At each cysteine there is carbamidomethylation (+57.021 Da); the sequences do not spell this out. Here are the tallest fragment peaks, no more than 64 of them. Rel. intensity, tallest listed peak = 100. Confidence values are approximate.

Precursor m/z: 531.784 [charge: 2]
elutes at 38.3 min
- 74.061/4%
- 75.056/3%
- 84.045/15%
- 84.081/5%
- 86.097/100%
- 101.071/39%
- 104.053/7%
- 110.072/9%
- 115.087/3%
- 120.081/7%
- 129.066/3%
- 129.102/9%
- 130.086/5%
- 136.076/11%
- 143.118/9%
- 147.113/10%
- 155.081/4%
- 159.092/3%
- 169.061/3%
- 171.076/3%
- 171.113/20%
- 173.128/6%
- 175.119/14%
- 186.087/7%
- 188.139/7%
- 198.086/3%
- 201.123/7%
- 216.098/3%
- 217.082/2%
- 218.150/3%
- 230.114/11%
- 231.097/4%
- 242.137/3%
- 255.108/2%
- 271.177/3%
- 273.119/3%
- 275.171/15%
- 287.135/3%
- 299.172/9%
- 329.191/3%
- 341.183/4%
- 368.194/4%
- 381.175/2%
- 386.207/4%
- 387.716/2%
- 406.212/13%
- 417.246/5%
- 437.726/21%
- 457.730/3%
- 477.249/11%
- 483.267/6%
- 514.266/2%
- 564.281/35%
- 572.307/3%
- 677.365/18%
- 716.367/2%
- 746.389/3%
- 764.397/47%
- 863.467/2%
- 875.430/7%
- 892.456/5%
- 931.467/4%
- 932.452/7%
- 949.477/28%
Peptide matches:
- LGQSLSAMGAK 0.99
Chemical formula: C44H79N13O15S; Bond coverage: 10 of 10; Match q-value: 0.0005
Identified fragments:
m/z 84.045: imm(Q-NH3)
m/z 84.081: imm(K-NH3)
m/z 86.097: imm(L/I)
m/z 101.071: imm(Q)
m/z 104.053: imm(M)
m/z 129.066: internal GA
m/z 129.102: y1-H2O
m/z 130.086: y1-NH3
m/z 143.118: a2
m/z 147.113: y1
m/z 171.113: b2
m/z 186.087: internal GQ
m/z 198.086: internal QS-H2O
m/z 201.123: y2-NH3
m/z 216.098: internal QS
m/z 218.150: y2
m/z 255.108: internal GQS-H2O
m/z 271.177: a3
m/z 273.119: internal GQS
m/z 275.171: y3
m/z 299.172: b3
m/z 368.194: b4-H2O
m/z 386.207: b4
m/z 406.212: y4
m/z 437.726: y9-H2O 2+
m/z 477.249: y5
m/z 564.281: y6
m/z 677.365: y7
m/z 746.389: y8-H2O
m/z 764.397: y8
m/z 875.430: y9-NH3
m/z 892.456: y9
m/z 931.467: y10-H2O
m/z 932.452: y10-NH3
m/z 949.477: y10

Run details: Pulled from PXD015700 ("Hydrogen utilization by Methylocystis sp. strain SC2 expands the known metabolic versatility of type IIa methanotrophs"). The sample material stems from Methylocystis hydrogenophila. The sample: strain: SC2; material: cells. Peptides were produced with trypsin as the protease. The measurements were made on Q Exactive.